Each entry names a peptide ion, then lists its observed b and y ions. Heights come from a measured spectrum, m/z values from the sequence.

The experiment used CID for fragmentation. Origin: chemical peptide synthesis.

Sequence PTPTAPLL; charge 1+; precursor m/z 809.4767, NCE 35
712.424  5 y7, 678.382  23 b7, 611.376  100 y6, 565.298  6 b6, 468.245  62 b5
413.276  10 y4, 397.208  3 b4, 342.239  27 y3

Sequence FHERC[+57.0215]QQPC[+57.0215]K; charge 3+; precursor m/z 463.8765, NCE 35
986.426  3 b7, 622.258  35 b9(2+), 570.278  1 b4, 553.247  100 y8(2+), 542.243  2 b8(2+)
532.255  1 y4, 493.717  20 b7(2+), 488.726  15 y7(2+), 429.687  7 b6(2+), 414.177  8 b3
404.196  17 y3, 365.658  2 b5(2+), 285.643  8 b4(2+), 285.135  51 b2, 147.113  2 y1

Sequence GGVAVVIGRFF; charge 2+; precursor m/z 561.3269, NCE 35
956.568  53 b10, 837.498  12 y7, 809.499  88 b9, 738.430  42 y6, 653.398  26 b8
639.361  47 y5, 596.377  86 b7, 526.277  100 y4, 504.305  5 y9(2+), 483.293  47 b6
478.787  56 b10(2+), 469.256  37 y3, 405.253  33 b9(2+), 384.224  37 b5, 369.719  95 y6(2+)
313.155  77 y2, 285.156  14 b4, 214.119  2 b3, 166.086  9 y1

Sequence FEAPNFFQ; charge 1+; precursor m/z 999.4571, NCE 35
853.388  72 b7, 852.389  1 y7, 723.346  56 y6, 706.320  39 b6, 652.309  100 y5
559.251  3 b5, 441.213  2 y3

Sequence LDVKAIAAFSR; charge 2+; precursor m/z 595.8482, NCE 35
1016.578  5 b10, 962.578  2 y9, 929.545  2 b9, 863.510  13 y8, 782.477  3 b8
735.415  78 y7, 711.440  5 b7, 664.378  37 y6, 640.403  9 b6, 551.294  34 y5
539.306  18 y10(2+), 527.319  13 b5, 481.793  100 y9(2+), 480.257  16 y4, 465.276  3 b9(2+)
456.282  5 b4, 432.259  17 y8(2+), 409.219  7 y3, 391.742  2 b8(2+), 328.187  3 b3
276.150  1 y5(2+), 262.151  2 y2, 229.118  3 b2, 175.119  2 y1

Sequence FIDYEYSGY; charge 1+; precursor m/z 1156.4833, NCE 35
1009.415  1 y8, 975.409  99 b8, 918.388  82 b7, 896.331  10 y7, 831.356  100 b6
781.304  19 y6, 668.293  62 b5, 618.241  13 y5, 539.250  17 b4, 489.198  14 y4
376.187  11 b3

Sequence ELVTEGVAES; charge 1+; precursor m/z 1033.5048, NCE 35
928.462  100 b9, 799.420  37 b8, 791.378  5 y8, 728.383  48 b7, 692.310  20 y7
629.314  8 b6, 591.262  5 y6, 572.293  6 b5, 342.202  1 b3

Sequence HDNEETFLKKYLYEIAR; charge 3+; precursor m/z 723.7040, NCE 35
1183.683  10 y9, 1114.516  18 b9, 1055.588  44 y8, 1016.523  86 y16(2+), 997.997  11 b16(2+)
986.421  45 b8, 962.478  9 b15(2+), 959.009  71 y15(2+), 927.493  100 y7, 905.936  11 b14(2+)
901.988  21 y14(2+), 873.337  20 b7, 841.415  7 b13(2+), 837.467  5 y13(2+), 772.945  16 y12(2+)
764.430  33 y6, 759.883  31 b12(2+), 703.341  25 b11(2+), 651.346  32 y5, 648.887  16 y10(2+)
625.221  8 b5, 621.809  30 b10(2+), 592.345  16 y9(2+), 557.762  3 b9(2+), 528.298  23 y8(2+)
496.179  7 b4, 488.283  12 y4, 367.136  1 b3, 359.240  6 y3, 253.093  10 b2
248.593  1 b4(2+)

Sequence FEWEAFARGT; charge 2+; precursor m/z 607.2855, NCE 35
1094.505  7 b9, 1066.495  3 y9, 1037.484  25 b8, 937.453  60 y8, 881.383  14 b7
810.346  17 b6, 751.373  26 y7, 663.277  16 b5, 622.331  38 y6, 592.240  21 b4
551.294  53 y5, 547.756  100 b9(2+), 533.751  32 y9(2+), 519.246  35 b8(2+), 469.230  28 y8(2+)
463.198  13 b3, 404.225  25 y4, 376.190  1 y7(2+), 333.188  11 y3, 311.669  2 y6(2+)
277.118  23 b2, 177.087  2 y2

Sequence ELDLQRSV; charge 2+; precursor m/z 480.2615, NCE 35
842.437  7 b7, 755.405  5 b6, 717.389  36 y6, 602.362  18 y5, 599.304  6 b5
489.278  90 y4, 471.245  100 b4, 421.722  22 b7(2+), 415.740  3 y7(2+), 378.206  2 b6(2+)
361.219  93 y3, 359.198  17 y6(2+), 358.161  6 b3, 301.685  7 y5(2+), 243.134  9 b2
205.118  20 y2

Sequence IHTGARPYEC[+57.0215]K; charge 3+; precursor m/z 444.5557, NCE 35
696.302  2 y5, 609.788  8 y10(2+), 593.277  3 b10(2+), 541.258  100 y9(2+), 513.262  9 b9(2+)
490.735  11 y8(2+), 352.198  3 b3, 307.143  14 y2, 251.150  27 b2

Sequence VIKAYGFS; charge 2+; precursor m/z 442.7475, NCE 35
785.419  4 y7, 779.445  25 b7, 672.335  100 y6, 632.377  4 b6, 575.355  8 b5
544.240  4 y5, 473.203  2 y4, 412.292  4 b4, 393.213  4 y7(2+), 390.226  17 b7(2+)
341.255  2 b3, 310.140  3 y3, 253.118  2 y2, 213.160  26 b2

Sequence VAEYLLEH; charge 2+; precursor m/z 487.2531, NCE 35
874.430  18 y7, 818.429  3 b7, 803.393  100 y6, 689.387  7 b6, 674.351  57 y5
576.303  15 b5, 511.287  27 y4, 463.219  12 b4, 437.719  3 y7(2+), 402.200  7 y6(2+)
398.203  35 y3, 300.155  18 b3, 285.119  12 y2, 171.113  37 b2, 156.077  6 y1

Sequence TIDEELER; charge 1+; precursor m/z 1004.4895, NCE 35
903.442  2 y7, 830.378  5 b7, 790.358  6 y6, 701.335  3 b6, 675.331  100 y5
588.251  2 b5, 546.288  20 y4, 459.209  2 b4, 417.246  15 y3, 330.166  1 b3
304.162  1 y2